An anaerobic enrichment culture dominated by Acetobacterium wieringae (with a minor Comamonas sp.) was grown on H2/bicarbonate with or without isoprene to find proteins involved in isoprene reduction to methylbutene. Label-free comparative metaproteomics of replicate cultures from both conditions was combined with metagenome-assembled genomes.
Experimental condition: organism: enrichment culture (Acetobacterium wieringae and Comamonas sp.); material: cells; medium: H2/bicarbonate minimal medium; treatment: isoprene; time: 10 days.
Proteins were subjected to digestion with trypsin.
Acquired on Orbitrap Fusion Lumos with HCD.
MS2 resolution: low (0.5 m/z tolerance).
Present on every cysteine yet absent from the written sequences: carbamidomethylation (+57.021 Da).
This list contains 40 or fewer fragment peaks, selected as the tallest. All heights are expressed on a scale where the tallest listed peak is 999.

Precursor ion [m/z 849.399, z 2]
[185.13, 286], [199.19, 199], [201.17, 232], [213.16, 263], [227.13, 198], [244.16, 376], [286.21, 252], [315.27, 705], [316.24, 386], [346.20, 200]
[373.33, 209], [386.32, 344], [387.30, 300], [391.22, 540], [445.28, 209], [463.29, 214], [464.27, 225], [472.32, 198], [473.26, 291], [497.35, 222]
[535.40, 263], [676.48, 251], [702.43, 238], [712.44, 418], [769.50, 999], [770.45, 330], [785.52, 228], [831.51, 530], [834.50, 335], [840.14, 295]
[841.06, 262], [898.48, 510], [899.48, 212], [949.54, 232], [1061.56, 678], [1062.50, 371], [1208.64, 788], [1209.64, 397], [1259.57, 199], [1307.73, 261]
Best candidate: QDFVFYEGPPTANGR - confident, 99%
Calculated monoisotopic mass: 1696.7845 Da
Intensity explained: 53%
Bond coverage: 9 of 14
Observed mass: 1696.783 Da
Ion assignments:
346.20  y3
712.44  y7
769.50  y8
898.48  y9
1061.56  y10
1208.64  y11
1307.73  y12
785.52  y14²⁺
244.16  b2
391.22  b3
227.13  b2-NH3
373.33  b3-H2O
472.32  b4-H2O
473.26  b4-NH3
770.45  y8 13C
899.48  y9 13C
1062.50  y10 13C
1209.64  y11 13C